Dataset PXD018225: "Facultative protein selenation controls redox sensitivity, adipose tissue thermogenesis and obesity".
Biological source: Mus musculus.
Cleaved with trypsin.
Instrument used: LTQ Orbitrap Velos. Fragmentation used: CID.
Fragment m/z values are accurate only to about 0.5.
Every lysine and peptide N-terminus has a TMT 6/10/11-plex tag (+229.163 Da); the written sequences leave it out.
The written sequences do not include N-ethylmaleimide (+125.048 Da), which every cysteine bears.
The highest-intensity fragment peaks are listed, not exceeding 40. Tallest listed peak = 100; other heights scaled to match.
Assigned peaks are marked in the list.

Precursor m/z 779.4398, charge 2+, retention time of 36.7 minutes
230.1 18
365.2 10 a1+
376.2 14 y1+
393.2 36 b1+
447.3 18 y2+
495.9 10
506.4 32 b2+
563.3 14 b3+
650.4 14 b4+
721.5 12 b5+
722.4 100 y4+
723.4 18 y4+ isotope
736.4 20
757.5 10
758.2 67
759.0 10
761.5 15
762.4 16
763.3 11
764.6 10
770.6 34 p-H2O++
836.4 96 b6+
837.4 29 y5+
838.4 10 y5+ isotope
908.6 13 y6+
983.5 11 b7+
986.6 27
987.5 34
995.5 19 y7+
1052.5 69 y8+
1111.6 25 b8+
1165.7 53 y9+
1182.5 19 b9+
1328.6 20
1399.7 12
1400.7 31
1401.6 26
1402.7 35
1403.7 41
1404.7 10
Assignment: YLGSADFQAK 0.99
PTMs: only the fixed ones; Chemical formula: C66[13C]8H114N14[15N]2O20; Precursor error: +3.0 ppm; Bonds covered: 9 of 9; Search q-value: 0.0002; Source protein: G-protein coupled receptor 176 (Gpr176, Q80WT4); Location: 393-402